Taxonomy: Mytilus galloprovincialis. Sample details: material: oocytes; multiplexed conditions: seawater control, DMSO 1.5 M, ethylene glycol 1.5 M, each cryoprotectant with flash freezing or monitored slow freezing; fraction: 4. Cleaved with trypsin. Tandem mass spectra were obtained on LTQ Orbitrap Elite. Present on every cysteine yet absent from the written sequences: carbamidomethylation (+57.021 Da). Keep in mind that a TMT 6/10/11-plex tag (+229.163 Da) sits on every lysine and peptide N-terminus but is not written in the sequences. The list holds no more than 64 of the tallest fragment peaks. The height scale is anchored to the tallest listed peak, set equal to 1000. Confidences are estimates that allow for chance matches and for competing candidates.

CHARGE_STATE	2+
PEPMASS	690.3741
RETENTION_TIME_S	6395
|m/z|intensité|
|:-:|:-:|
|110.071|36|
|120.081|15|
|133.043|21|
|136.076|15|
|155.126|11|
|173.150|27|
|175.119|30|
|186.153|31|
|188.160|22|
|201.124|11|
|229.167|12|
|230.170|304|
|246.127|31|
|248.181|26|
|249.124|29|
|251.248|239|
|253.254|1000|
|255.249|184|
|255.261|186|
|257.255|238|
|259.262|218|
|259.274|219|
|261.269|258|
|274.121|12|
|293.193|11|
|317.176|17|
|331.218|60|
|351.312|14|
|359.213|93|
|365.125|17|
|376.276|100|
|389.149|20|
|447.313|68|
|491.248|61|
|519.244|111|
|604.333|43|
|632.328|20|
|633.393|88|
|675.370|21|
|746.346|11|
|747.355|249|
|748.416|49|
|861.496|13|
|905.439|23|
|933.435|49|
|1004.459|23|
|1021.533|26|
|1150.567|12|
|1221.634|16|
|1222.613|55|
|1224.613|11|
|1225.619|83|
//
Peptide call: ECIDWAK
Certainty: 99%
Other possibilities: -
Modified residues: only the fixed ones
Formula: C56[13C]8H100N12[15N]2O17S
Theoretical neutral mass: 1378.7321 Da
Mass error: +1.1 ppm
Source protein: 26S proteasome regulatory subunit N6 (MGAL_10B067305, A0A8B6CCJ8)
Fragment matches: 376.28 (y1) | 447.31 (y2) | 633.39 (y3) | 748.42 (y4) | 861.50 (y5) | 1021.53 (y6) | 359.21 (b1) | 519.24 (b2) | 632.33 (b3) | 747.36 (b4) | 933.44 (b5) | 331.22 (a1) | 491.25 (a2) | 604.33 (a3) | 905.44 (a5) | 389.15 (int CID) | 133.04 (imm. C(cam)) | 230.17 (tag ion)